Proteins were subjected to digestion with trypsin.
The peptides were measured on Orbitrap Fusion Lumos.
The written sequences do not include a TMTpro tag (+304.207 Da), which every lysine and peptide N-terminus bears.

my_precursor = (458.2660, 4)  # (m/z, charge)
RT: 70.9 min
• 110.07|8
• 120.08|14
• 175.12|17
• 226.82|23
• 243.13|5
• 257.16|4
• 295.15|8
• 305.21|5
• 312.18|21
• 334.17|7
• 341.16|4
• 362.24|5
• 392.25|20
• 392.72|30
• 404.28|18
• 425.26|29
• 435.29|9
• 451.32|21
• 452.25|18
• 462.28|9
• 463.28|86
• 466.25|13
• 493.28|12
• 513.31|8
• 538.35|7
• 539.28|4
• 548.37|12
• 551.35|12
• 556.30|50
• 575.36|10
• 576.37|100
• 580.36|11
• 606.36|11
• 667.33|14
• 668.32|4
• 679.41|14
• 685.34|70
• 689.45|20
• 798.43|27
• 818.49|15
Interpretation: AHVGDFIFTSK
ID confidence: probable
Not ruled out: none found
Chemical formula: C73[13C]14H134N16[15N]4O22
Theoretical neutral mass: 1829.0333 Da
Mass error: +0.9 ppm
Intensity explained: 14%
Bonds covered: 5 of 10
Ion assignments:
392.72,b5++
451.32,y1+
120.08,immonium F
466.25,b6++
513.31,b2+
110.07,immonium H
538.35,y2+
305.21,intact tag
257.16,b2++
Further peaks fit a co-eluting peptide: SALLEMIHR, charge 3, m/z 458.60; its peaks: y1+ 175.12, y2+ 312.18, y3+ 425.26, b2+ 463.28, y4+ 556.30, b3+ 576.37, y5+ 685.34, b4+ 689.45, y6+ 798.43, b5+ 818.49